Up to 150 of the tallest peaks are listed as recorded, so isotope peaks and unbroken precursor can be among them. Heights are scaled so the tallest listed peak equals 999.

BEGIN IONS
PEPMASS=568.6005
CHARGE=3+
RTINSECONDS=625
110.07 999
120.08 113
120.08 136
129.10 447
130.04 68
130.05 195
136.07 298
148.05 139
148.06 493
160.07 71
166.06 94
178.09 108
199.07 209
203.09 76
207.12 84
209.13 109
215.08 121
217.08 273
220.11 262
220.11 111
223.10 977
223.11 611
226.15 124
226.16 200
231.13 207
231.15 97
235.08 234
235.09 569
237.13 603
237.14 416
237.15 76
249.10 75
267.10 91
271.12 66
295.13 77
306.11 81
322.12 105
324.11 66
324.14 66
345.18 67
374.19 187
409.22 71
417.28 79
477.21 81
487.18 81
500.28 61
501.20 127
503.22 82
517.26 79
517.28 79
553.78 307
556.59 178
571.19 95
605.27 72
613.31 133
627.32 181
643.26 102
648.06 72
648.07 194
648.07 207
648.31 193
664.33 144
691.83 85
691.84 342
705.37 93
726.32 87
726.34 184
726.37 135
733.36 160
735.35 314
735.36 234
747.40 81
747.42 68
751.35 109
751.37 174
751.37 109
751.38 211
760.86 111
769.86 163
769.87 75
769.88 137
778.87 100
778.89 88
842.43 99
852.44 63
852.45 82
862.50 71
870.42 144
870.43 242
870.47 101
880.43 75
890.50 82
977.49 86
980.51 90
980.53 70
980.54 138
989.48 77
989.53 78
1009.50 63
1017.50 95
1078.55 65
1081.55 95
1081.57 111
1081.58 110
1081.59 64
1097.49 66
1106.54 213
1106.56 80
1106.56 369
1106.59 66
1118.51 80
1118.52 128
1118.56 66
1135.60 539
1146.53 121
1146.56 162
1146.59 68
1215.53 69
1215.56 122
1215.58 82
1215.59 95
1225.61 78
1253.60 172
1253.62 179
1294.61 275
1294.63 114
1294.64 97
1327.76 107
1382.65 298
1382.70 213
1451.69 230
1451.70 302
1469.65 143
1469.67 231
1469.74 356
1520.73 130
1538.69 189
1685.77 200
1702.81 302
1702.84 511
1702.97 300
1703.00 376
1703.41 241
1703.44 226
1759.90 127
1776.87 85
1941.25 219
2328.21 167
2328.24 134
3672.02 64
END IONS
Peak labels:
148.06 → y1
235.09 → y2
322.12 → y3
237.14 → b2
374.19 → b3
890.50 → b8
977.49 → b9
1106.54 → b10
553.78 → b10^2
1253.62 → b11
627.32 → b11^2
1382.65 → b12
691.84 → b12^2
1469.67 → b13
735.35 → b13^2
778.87 → b14^2
130.05 → y1-18
217.08 → y2-18
1451.69 → b13-18
726.34 → b13-18^2
1538.69 → b14-18
769.86 → b14-18^2
1078.55 → a10
1225.61 → a11
110.07 → imm H
120.08 → imm F
Sequences that fit: {"VHHFARAASEFESSE": "99%"}
PTMs: none
Calculated monoisotopic mass: 1702.7699 Da
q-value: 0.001
Protein: Calsyntenin-1 (CLSTN1, O94985)
Measured neutral mass: 1702.780 Da

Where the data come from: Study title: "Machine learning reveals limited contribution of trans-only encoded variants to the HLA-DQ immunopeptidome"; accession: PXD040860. The sample originates from Homo sapiens. Sample details: run type: fraction series; strain: IHW09031; material: HLA-homozygous B lymphoblastoid cells; medium: RPMI with 15% fetal bovine serum and sodium pyruvate; extract: HLA-DQ-bound peptides (SPVL3 antibody affinity eluate); fraction: RP-HPLC fraction 18. There was no protease digestion in this experiment. Mass spectrometer used: TripleTOF 5600.